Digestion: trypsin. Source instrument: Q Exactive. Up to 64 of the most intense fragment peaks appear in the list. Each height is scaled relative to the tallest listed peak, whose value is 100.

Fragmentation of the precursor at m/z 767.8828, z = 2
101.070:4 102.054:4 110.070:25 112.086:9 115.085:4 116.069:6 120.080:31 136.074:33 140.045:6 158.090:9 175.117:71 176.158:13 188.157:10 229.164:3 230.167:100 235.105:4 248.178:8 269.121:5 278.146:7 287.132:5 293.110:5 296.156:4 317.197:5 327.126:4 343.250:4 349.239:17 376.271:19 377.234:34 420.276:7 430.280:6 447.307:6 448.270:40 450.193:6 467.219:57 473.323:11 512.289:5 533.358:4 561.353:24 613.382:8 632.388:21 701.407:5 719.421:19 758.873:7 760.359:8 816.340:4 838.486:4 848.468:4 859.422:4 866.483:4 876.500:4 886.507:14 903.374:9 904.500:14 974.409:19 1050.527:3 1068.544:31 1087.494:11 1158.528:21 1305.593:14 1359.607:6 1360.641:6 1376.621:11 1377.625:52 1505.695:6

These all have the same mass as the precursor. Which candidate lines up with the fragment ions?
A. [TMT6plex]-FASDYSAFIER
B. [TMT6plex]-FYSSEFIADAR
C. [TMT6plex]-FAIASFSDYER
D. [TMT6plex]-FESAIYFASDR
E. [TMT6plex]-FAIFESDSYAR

Answer: C, [TMT6plex]-FAIASFSDYER. b and y ions matched: 6 for A, 4 for B, 15 for C, 4 for D and 8 for E.

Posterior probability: 0.99
Labelled peaks: {"102.054": "imm(E)", "112.086": "imm(R-NH3)", "120.080": "imm(F)", "136.074": "imm(Y)", "158.090": "y1-NH3", "175.117": "y1", "230.167": "tag ion", "235.105": "internal SF", "287.132": "y2-NH3", "293.110": "internal YE", "349.239": "a1", "377.234": "b1", "420.276": "a2", "448.270": "b2", "450.193": "y3-NH3", "467.219": "y3", "533.358": "a3", "561.353": "b3", "632.388": "b4", "701.407": "b5-H2O", "719.421": "b5", "758.873": "precursor-H2O++", "816.340": "y6", "848.468": "b6-H2O", "866.483": "b6", "903.374": "y7", "974.409": "y8", "1050.527": "b8-H2O", "1068.544": "b8", "1087.494": "y9", "1158.528": "y10", "1360.641": "b10"}